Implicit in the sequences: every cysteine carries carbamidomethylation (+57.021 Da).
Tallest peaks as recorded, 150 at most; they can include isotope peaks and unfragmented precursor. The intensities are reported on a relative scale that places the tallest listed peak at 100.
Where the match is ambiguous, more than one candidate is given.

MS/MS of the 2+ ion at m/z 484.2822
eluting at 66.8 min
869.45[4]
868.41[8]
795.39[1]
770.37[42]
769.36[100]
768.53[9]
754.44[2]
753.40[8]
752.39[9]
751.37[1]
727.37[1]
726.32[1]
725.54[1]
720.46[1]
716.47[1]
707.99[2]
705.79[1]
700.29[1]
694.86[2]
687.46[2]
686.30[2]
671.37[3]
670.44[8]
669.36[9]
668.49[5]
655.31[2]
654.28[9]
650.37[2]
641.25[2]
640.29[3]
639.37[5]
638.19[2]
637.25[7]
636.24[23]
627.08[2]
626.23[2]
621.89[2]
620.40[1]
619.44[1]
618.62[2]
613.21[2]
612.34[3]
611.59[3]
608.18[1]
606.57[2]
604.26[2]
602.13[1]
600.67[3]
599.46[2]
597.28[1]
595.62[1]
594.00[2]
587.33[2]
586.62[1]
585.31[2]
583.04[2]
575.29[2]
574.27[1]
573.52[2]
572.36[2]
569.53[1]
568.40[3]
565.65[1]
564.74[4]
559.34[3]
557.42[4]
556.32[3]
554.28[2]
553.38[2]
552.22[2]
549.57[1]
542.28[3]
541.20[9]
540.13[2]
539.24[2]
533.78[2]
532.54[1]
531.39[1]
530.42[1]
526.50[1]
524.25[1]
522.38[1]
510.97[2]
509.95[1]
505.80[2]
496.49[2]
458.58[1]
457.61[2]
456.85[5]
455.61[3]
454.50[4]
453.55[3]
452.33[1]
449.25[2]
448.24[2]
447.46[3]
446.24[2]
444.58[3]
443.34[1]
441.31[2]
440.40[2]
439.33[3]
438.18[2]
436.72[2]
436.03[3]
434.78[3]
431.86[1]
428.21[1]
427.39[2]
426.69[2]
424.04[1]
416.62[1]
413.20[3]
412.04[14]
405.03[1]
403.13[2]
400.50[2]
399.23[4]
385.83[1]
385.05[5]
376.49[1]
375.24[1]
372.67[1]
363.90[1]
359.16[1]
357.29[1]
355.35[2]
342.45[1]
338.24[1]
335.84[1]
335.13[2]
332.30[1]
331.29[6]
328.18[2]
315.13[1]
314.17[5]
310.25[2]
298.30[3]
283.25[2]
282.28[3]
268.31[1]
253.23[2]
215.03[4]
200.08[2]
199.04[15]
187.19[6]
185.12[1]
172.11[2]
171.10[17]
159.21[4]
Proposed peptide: VVDLEGSLK[Label:13C(6)15N(2)] - 0.99
Explained intensity: 47% | Bond coverage: 5 of 8 | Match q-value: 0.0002 | Protein match: Leucine-rich repeat-containing protein 47 (LRRC47, Q8N1G4) | Position in protein: 555-563 | Organism: Homo sapiens | Observed mass: 966.550 Da | Residues whose order the peaks leave open: G6-K9
Peaks accounted for:
171.10: a2
199.04: b2
314.17: b3
412.04: y4
413.20: y4 13C
541.20: y5
542.28: y5 13C
556.32: b5
636.24: y6-H2O
654.28: y6
655.31: y6 13C
752.39: y7-NH3
769.36: y7
770.37: y7 13C
868.41: y8
869.45: y8 13C

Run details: This sample is of Homo sapiens origin. Sample conditions: strain: RPE-1; material: cell lysate; extract: GFP nanotrap immunoprecipitation; silac channels: GFP (light), GFP-SNX3 (medium), GFP-SNX12 (heavy). Peptides were generated by digestion with trypsin. Instrument: LTQ Orbitrap Velos; fragmentation: CID. Fragment m/z values are accurate only to about 0.5.